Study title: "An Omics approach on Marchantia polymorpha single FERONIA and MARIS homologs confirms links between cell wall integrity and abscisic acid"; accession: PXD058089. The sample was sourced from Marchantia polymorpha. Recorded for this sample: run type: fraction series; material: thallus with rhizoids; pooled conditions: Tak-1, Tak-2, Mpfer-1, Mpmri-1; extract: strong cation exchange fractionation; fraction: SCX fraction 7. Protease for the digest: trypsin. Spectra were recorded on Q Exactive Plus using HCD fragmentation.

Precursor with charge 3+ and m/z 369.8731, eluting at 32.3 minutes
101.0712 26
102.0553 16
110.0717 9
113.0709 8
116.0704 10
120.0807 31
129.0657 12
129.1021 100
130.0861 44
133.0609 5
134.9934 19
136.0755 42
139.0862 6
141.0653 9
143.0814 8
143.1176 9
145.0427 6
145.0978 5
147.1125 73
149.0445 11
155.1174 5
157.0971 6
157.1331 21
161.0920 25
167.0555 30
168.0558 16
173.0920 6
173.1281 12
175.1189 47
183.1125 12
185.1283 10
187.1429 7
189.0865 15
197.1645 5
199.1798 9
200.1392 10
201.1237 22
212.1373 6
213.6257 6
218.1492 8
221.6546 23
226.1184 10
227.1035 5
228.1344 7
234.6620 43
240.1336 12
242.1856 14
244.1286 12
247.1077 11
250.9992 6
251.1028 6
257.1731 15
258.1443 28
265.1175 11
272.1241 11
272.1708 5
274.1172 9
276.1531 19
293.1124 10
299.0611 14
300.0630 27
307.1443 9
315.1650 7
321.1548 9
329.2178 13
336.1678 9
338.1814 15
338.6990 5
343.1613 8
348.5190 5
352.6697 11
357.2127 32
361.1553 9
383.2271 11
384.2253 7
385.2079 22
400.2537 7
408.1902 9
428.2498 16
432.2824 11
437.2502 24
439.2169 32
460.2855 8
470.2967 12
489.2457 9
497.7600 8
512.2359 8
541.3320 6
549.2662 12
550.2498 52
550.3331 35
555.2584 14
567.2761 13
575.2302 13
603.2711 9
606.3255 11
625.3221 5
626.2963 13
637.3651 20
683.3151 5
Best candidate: LKDIAQYEK 0.99
Modifications: none
Theoretical neutral mass: 1106.5972 Da
Mass error: +0.3 ppm
Matched intensity: 37%
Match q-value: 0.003
Protein match: Probable N-acetyl-gamma-glutamyl-phosphate reductase, chloroplastic (Mp_1g08140, A0AAF6AMU5)
Position in protein: 171-179
Organism: Marchantia polymorpha
Observed mass: 1106.597 Da
Fragment annotation:
- imm. Q, 101.07
- imm. E, 102.06
- y1-H2O, 129.10
- y1-NH3, 130.09
- imm. Y, 136.08
- y1, 147.11
- b2, 242.19
- y2-H2O, 258.14
- y2, 276.15
- a3, 329.22
- b3, 357.21
- internal KDIA, 428.25
- y3, 439.22
- b4, 470.30
- y8-NH3(2+), 489.25
- y8(2+), 497.76
- b5, 541.33
- y4-H2O, 549.27
- y4-NH3, 550.25
- y4, 567.28